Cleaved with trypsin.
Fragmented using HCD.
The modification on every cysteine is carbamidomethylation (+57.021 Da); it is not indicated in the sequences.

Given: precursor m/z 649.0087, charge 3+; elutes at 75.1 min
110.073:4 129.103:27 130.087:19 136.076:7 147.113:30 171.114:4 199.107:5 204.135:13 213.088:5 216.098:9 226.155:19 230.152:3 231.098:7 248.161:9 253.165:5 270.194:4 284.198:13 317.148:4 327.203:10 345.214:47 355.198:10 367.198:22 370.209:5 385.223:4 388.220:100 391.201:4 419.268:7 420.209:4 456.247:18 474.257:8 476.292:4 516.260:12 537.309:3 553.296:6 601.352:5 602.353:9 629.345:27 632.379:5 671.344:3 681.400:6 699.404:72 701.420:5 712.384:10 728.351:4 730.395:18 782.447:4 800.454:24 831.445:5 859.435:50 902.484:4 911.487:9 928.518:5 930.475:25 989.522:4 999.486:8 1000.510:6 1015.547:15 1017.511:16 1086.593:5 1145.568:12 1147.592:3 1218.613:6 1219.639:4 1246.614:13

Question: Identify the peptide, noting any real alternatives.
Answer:
- IRDMITEASQTPKEPTK (99%)

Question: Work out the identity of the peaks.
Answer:
| m/z | ion |
|---|---|
| 699.404 | y6 |
| 859.435 | b7 |
| 345.214 | y3 |
| 147.113 | y1 |
| 129.103 | y1-18 |
| 629.345 | b5 |
| 930.475 | b8 |
| 800.454 | y7 |
| 226.155 | int(PK) |
| 130.087 | y1-17 |
| 456.247 | y4-18 |
| 730.395 | b6 |
| 1017.511 | b9 |
| 1015.547 | y9 |
| 1246.614 | b11 |
| 516.260 | b4 |
| 1145.568 | b10 |
| 355.198 | int(PKE) |
| 712.384 | b6-18 |
| 327.203 | y3-18 |
| 216.098 | int(SQ) |
| 248.161 | y2 |
| 911.487 | y8-17 |
| 602.353 | y5 |
| 474.257 | y4 |
| 999.486 | b9-18 |
| 231.098 | int(TE) |
| 681.400 | y6-18 |
| 1218.613 | a11 |
| 253.165 | b2-17 |
| 831.445 | a7 |
| 199.107 | int(TP) |
| 601.352 | a5 |
| 213.088 | int(TE-18) |
| 1086.593 | y10 |
| 928.518 | y8 |
| 385.223 | b3 |
| 902.484 | a8 |
| 171.114 | int(TP-28) |
| 782.447 | y7-18 |
| 317.148 | int(SQT) |
| 270.194 | b2 |
| 230.152 | y2-18 |

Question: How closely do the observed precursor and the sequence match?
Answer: The error is +2.9 ppm, given a calculated m/z of 649.0068.

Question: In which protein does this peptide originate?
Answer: Large ribosomal subunit protein mL62 (MRPL58, Q14197), residues 154 to 170.